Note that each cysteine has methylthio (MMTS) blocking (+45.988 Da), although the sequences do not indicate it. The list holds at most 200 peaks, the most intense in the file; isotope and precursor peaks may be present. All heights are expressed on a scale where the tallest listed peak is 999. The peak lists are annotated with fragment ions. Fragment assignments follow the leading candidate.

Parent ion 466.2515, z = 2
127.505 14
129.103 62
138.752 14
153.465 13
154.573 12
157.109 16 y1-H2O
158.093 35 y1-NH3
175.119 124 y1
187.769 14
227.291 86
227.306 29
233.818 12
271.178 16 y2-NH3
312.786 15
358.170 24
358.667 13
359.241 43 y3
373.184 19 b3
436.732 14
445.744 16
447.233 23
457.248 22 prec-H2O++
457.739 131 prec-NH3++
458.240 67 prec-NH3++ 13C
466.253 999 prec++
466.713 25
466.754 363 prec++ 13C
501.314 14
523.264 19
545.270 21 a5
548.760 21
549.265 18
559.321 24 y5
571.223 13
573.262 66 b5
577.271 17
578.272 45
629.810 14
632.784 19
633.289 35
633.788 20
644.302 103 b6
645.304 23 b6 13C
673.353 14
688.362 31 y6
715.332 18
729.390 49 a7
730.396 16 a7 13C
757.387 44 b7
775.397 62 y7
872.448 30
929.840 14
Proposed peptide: RSEAEAIR, 0.99
Modified residues: none | Theoretical neutral mass: 930.4883 Da | Precursor error: +0.2 ppm | Explained intensity: 77% | Cleavages seen: 6 of 7 | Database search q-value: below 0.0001

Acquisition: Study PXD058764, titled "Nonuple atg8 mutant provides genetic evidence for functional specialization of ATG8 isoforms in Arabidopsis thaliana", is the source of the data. Sample species: Arabidopsis thaliana. Experimental condition: strain: Col-0; material: seedlings, 7-day-old; extract: streptavidin pull-down of biotinylated proteins, on-bead trypsin digest. The digestion used trypsin. Which instrument and fragmentation? Orbitrap Exploris 480 and HCD.